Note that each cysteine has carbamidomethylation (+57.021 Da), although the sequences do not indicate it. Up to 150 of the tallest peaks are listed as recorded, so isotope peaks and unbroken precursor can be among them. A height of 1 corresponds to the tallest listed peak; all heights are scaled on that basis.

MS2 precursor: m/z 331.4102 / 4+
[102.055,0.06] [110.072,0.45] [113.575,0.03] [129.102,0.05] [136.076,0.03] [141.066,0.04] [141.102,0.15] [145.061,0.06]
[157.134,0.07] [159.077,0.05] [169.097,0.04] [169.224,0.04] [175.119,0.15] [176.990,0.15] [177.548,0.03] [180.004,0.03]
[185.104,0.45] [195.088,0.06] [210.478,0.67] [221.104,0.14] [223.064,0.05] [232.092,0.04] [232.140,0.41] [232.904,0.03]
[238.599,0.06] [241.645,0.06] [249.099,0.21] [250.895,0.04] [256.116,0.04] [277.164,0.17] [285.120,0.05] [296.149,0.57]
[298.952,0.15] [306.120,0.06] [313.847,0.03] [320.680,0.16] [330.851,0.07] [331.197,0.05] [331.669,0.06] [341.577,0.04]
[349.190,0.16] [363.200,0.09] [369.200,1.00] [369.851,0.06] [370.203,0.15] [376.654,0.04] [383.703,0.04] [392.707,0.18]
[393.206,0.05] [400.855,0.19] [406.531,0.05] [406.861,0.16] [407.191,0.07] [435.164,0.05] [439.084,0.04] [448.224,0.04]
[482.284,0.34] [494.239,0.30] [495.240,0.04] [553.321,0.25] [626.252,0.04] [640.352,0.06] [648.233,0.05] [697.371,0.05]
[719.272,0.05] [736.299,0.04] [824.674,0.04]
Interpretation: SQHGESGSAIHGR
Estimated probability: 99%
Mass error: -0.5 ppm
Intensity explained: 53%
Protein match: Filaggrin-2 (FLG2, Q5D862)
Order taken from the database: S1-Q2, H3-E5
Matched peaks: y3 at 369.20, y3(2+) at 185.10, H immonium at 110.07, y2 at 232.14, y4 at 482.28, y5 at 553.32, y8(2+) at 392.71, y5(2+) at 277.16, y7(2+) at 349.19, y6(2+) at 320.68, y1 at 175.12, y3 13C at 370.20, internal HG at 195.09, E immonium at 102.06, internal SG at 145.06, y11(3+) at 369.85, y6 at 640.35, y4(2+) at 241.65, internal SA at 159.08, y7 at 697.37, y8(2+) 13C at 393.21, internal SGS at 232.09, y9-H2O(2+) at 448.22, y8-H2O(2+) at 383.70, internal SA-H2O at 141.07, b8-H2O(2+) at 376.65, b6 at 626.25

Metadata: The sample was prepared from Homo sapiens. The sample: strain: U2OS; material: cells; method: Q Exactive HF; fraction: F1. Digestion enzyme: trypsin. Fragmentation: HCD.